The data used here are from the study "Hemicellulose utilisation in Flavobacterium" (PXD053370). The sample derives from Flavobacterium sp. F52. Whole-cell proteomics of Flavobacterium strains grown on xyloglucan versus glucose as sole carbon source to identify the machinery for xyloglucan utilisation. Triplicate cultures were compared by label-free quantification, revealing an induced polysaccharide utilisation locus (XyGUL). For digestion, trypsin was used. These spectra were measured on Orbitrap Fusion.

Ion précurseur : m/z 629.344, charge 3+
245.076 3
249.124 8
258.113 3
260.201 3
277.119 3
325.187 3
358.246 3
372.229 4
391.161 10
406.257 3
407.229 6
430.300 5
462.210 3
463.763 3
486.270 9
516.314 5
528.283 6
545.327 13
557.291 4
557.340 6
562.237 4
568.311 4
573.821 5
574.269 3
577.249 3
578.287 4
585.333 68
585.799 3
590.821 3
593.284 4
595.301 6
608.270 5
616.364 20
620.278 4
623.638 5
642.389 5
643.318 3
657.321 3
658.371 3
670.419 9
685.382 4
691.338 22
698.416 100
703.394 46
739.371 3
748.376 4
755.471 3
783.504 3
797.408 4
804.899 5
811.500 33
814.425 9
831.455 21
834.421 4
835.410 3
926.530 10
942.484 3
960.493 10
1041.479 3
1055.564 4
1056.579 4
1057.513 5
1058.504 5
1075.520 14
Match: RLDTVLIDEQSADGLLK - secure
Calculated monoisotopic mass: 1885.0157 Da
Cleavages seen: 10 of 16
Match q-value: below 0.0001
Observed mass: 1885.010 Da
Fragment annotation:
430.300: y4+
545.327: y5+
616.364: y6+
703.394: y7+
831.455: y8+
960.493: y9+
1075.520: y10+
486.270: b4+
585.333: b5+
698.416: b6+
811.500: b7+
406.257: b7++
926.530: b8+
463.763: b8++
1055.564: b9+
528.283: b9++
685.382: y7-H2O+
814.425: y8-NH3+
407.229: y8-H2O++
942.484: y9-H2O+
1057.513: y10-H2O+
1058.504: y10-NH3+
585.799: y11-H2O++
568.311: b5-NH3+
748.376: b14-H2O++
557.340: a5+
670.419: a6+
783.504: a7+
245.076: int. DE